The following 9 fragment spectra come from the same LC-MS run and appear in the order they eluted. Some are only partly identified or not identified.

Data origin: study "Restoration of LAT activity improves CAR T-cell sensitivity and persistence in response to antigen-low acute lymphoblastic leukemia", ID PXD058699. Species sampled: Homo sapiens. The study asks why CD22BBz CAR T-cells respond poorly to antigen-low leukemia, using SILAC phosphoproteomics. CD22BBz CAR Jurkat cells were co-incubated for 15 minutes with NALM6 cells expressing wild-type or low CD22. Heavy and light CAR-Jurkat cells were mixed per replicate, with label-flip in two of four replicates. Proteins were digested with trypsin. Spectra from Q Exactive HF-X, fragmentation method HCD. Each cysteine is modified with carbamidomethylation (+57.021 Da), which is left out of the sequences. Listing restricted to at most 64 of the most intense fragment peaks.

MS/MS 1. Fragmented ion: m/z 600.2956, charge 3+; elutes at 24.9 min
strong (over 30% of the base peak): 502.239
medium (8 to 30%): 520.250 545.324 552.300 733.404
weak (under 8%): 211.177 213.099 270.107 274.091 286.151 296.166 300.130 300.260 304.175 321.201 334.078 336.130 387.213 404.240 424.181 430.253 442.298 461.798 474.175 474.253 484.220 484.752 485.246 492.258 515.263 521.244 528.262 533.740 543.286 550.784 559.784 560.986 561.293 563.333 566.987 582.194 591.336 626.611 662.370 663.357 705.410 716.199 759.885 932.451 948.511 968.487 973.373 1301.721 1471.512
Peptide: R(+6)QSNVAAPGDAT(ph)PPAEK(+4) [likely]
Peaks accounted for: b5++ 296.17, y4-H2O+ 430.25, b4-H2O+ 474.25, y10-H3PO4++ 484.75, b4+ 492.26, b11-H2O++ 528.26, y10++ 533.74, y5+ 545.32, a5+ 563.33, b5+ 591.34, b6+ 662.37, a7+ 705.41, b7+ 733.40, y10-H3PO4+ 968.49

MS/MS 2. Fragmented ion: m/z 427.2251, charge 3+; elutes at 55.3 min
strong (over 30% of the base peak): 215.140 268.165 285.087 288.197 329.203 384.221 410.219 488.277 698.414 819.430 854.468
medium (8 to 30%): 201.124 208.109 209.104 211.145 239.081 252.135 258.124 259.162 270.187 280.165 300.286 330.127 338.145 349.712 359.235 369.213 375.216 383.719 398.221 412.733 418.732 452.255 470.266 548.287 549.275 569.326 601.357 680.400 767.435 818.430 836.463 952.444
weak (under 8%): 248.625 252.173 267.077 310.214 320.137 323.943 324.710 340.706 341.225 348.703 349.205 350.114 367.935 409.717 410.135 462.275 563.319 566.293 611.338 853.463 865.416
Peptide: LTISS(ph)PLEAHK(+4) [confident]
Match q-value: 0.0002 | Order not shown by the fragments: L1-T2, H10-K11
Peaks accounted for: int. IS 201.12, int. AH 209.10, int. PL 211.15, b2+ 215.14, y2-H2O+ 270.19, y2+ 288.20, b3-H2O+ 310.21, int. EAH-H2O 320.14, int. EAH 338.15, y6-H2O++ 340.71, y3-H2O+ 341.23, y6++ 349.71, y3+ 359.24, y7-H3PO4++ 384.22, y4-H2O+ 470.27, y4+ 488.28, int. PLEAH 548.29, y5+ 601.36, y6-H2O+ 680.40, y6+ 698.41, y7-H3PO4+ 767.44, y8-H3PO4+ 854.47, y7+ 865.42, y8+ 952.44

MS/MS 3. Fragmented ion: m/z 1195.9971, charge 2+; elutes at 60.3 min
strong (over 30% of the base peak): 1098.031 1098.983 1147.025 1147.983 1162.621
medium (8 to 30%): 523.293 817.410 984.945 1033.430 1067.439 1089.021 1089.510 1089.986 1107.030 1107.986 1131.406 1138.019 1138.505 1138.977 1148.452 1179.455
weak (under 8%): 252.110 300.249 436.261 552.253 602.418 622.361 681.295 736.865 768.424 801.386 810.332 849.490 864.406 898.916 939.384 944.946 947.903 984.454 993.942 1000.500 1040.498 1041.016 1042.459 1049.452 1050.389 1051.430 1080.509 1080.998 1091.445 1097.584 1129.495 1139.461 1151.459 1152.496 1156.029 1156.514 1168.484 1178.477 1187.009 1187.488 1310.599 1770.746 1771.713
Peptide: DSSDS(ph)ADGR(+6)AT(ph)PSENLVPSSAR(+6) [likely]
Peaks accounted for: y5+ 523.29, y6+ 622.36, y15-H3PO4++ 768.42, y15++ 817.41, y8+ 849.49, y18-H3PO4++ 944.95, y18-H2O++ 984.95, y18++ 993.94, y19-H2O++ 1042.46, y21-H3PO4++ 1089.51, b11-H3PO4+ 1131.41, y11+ 1162.62, p-NH3++ 1187.49, b17-H3PO4+ 1770.75

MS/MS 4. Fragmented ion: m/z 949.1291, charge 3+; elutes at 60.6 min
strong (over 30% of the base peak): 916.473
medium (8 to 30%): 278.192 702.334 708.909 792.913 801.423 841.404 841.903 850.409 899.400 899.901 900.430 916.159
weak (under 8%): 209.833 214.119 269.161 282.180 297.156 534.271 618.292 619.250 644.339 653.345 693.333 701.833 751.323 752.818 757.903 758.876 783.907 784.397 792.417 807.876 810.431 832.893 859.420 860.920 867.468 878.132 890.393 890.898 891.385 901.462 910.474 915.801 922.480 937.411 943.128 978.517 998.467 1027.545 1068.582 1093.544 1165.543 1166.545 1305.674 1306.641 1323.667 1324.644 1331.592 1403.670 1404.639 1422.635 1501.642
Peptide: DGGGVR(+6)DEGPAAAGDGLGR(+6)PLGPTPSQS(ph)R(+6) [unlikely]; else DGGGVR(+6)DEGPAAAGDGLGR(+6)PLGPTPS(ph)QSR(+6) [unlikely]; else DGGGVR(+6)DEGPAAAGDGLGR(+6)PLGPT(ph)PSQSR(+6) [unlikely]
Same sequence; the site is what is uncertain.
Peaks accounted for for the leading candidate: int. GGV 214.12, int. GPAA 297.16, y11++ 644.34, y14-H3PO4++ 708.91, y14++ 757.90, b19++ 860.92, b20-H2O++ 900.43, p-H3PO4+++ 916.47, p-H2O+++ 943.13, y21-H3PO4++ 978.52, y10-H3PO4+ 1027.55, b24++ 1093.54, b15+ 1331.59

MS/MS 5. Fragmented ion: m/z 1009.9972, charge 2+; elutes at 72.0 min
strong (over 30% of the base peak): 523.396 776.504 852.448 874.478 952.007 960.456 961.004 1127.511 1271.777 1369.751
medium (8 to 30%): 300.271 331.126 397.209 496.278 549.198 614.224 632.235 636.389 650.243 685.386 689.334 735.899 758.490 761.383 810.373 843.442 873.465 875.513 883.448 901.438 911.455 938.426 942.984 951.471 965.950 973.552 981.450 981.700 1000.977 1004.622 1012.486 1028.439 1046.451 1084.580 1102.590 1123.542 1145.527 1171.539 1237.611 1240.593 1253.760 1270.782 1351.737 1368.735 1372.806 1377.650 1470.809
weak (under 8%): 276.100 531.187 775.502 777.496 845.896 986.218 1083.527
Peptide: SMGTGDTPGLEVPSS(ph)PLR(+6)K(+4) [likely]; else SMGTGDTPGLEVPS(ph)SPLR(+6)K(+4) [unlikely]
Same sequence; the site is what is uncertain.
Peaks accounted for for the leading candidate: b3+ 276.10, int. GTGD 331.13, int. PGLE 397.21, int. PGLEV 496.28, y4+ 523.40, b6-H2O+ 531.19, b6+ 549.20, b7-H2O+ 632.24, y12-H3PO4++ 636.39, b7+ 650.24, y12++ 685.39, y13++ 735.90, y7-H3PO4+ 776.50, y7+ 874.48, p-H3PO4++ 961.00, y8+ 973.55, p-H2O++ 1000.98, y9-H3PO4+ 1004.62, b11-H2O+ 1028.44, b11+ 1046.45, y9-H2O+ 1084.58, y9+ 1102.59, b12-H2O+ 1127.51, b12+ 1145.53, y12-H3PO4+ 1271.78, y12-H2O+ 1351.74, y12+ 1369.75, y13-H3PO4+ 1372.81, y13+ 1470.81

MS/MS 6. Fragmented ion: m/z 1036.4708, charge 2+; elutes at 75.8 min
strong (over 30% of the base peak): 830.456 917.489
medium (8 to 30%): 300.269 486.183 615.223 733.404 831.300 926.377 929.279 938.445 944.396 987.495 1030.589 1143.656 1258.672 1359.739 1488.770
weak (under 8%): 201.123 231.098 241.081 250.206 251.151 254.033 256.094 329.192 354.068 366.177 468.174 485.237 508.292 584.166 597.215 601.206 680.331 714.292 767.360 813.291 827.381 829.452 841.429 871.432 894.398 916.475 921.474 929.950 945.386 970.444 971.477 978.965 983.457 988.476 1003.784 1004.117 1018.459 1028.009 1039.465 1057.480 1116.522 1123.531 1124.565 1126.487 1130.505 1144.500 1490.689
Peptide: TES(ph)GEETDLISPPQEEVK(+4) [probable]; else T(ph)ESGEETDLISPPQEEVK(+4) [unlikely]
Same sequence; the site is what is uncertain.
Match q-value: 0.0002 | Order not shown by the fragments: T1-E2, S3-E5, T7-D8, P13-Q14, V17-K18
Peaks accounted for for the leading candidate: int. IS 201.12, b2+ 231.10, y2+ 250.21, int. ES(ph)G 354.07, b5-H3PO4+ 486.18, y4+ 508.29, b5+ 584.17, b6-H3PO4+ 615.22, y6+ 733.40, y7+ 830.46, b8-H3PO4+ 831.30, y8+ 917.49, b8+ 929.28, b10-H3PO4+ 1057.48, y10+ 1143.66, b11-H3PO4+ 1144.50, y12+ 1359.74, y13+ 1488.77

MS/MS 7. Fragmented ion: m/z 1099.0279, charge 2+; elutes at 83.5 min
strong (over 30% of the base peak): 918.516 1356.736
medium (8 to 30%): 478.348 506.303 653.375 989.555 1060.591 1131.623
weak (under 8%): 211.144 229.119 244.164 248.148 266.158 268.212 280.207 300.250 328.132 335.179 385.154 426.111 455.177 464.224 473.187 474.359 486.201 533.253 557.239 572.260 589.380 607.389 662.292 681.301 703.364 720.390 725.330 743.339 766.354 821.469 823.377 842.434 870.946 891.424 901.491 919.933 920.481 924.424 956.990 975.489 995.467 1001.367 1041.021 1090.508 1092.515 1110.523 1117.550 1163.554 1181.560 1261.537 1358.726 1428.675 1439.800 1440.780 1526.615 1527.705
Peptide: SVATGPM(ox)T(ph)PQAAAPPAFPEVR(+6) [confident]
Order not shown by the fragments: S1-T4, P6-T8, P9-Q10, P15-A16, P18-E19, V20-R21
Peaks accounted for: int. EV 229.12, y2+ 280.21, int. PM(ox)T(ph) 426.11, y4+ 506.30, y5+ 653.38, y14-H3PO4++ 720.39, b8-H3PO4+ 743.34, y7+ 821.47, y16-H3PO4++ 842.43, y17-H3PO4++ 870.95, y16++ 891.42, y8-NH3+ 901.49, y8+ 918.52, y17++ 919.93, y19-H3PO4++ 956.99, y9+ 989.56, y10+ 1060.59, p-NH3++ 1090.51, b12-H3PO4+ 1110.52, y11+ 1131.62, b13-H3PO4+ 1181.56, b13-H2O+ 1261.54, y13+ 1356.74

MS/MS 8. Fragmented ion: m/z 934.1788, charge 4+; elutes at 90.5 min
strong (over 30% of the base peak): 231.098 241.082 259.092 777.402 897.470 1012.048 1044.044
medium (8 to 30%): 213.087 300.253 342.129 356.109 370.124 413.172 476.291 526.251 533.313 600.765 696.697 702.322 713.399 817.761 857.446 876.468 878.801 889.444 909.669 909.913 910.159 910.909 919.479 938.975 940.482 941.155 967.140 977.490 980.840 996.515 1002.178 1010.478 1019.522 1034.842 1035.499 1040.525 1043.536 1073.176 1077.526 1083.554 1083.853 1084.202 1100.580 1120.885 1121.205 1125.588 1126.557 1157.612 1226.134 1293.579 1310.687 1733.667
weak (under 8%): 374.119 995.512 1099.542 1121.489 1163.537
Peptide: EEEEDGQEGS(ph)IHNLPLVTSQR(+6)PFYDGPM(ox)PTPR(+6) [probable]
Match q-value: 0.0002 | Order not shown by the fragments: G6-I11, T18-D25, G26-M28, P29-R32
Peaks accounted for: a2+ 231.10, b2-H2O+ 241.08, b2+ 259.09, int. EED-H2O 356.11, b3-H2O+ 370.12, int. EED 374.12, y4+ 476.29, y7-CH4SO+ 713.40, y7+ 777.40, y21+++ 817.76, y15-CH4SO++ 857.45, y15++ 889.44, p-H3PO4++++ 909.67, p-H3PO4++++ iso1 909.91, p-H3PO4++++ iso2 910.16, y16++ 938.98, y17++ 995.51, y18-CH4SO++ 1012.05, y27+++ 1034.84, y18++ 1044.04, y28+++ 1073.18, y19++ 1100.58, y20++ 1157.61, y21++ 1226.13

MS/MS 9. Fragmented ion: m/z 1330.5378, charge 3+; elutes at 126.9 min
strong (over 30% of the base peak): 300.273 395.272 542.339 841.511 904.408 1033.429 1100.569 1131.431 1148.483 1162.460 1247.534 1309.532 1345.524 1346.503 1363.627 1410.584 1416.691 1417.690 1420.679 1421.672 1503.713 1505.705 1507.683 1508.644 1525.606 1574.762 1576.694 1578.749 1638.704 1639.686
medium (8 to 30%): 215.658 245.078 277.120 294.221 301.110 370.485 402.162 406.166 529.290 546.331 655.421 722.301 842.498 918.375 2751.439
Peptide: R(+6)DADEES(ph)IEDVDDEEFEELIDTFEDDNCFSSGK(+4) [probable]
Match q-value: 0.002 | Order not shown by the fragments: R1-E6, S7-E9, D10-V11, D12-L19, D26-C28, F29-K33
Peaks accounted for: y5+ 529.29, b6+ 722.30, b8-H3PO4+ 904.41, y8+ 918.38, y9+ 1033.43, b9+ 1131.43, b10-H3PO4+ 1148.48, y10+ 1162.46, b11-H3PO4+ 1247.53, y11+ 1309.53, b11+ 1345.52, y12+ 1410.58, y13+ 1525.61, y14+ 1638.70